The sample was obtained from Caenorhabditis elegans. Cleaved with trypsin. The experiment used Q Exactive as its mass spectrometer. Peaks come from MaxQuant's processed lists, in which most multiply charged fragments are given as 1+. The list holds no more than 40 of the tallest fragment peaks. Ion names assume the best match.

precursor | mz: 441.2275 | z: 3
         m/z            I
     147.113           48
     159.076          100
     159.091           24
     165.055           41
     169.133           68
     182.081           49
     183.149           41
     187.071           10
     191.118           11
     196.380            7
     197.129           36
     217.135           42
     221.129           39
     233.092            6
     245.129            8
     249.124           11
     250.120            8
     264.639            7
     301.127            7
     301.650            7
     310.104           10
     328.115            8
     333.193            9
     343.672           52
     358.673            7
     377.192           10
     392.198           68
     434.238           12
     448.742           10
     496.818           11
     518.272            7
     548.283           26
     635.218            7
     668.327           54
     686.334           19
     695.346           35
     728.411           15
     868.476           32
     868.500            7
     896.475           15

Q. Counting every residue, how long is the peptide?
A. 11 amino acid residues.

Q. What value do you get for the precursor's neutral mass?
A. Result 1320.661 Da; calc: (m/z − 1.00728) × 3.

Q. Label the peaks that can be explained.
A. 182.081 = y1 +Y | 264.639 = b4^2 | 686.334 = b6 +AS | 343.672 = b6^2 | 392.198 = b7^2 +P | 896.475 = b8 +L | 448.742 = b8^2 | 668.327 = b6-18 | 868.476 = a8

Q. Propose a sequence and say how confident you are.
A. RAYHASPLPFY - 0.99

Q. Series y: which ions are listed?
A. y1.

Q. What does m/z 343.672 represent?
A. Ion: b6^2. m/z: 343.672. Corresponds to the first 6 residues (RAYHAS), charge 2+.

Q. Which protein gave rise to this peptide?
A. Calcium uptake protein 1 homolog, mitochondrial (micu-1, Q95PZ2), residues 524 to 534.

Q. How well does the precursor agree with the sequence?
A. The theoretical m/z is 441.2278, which gives an error of -0.6 ppm.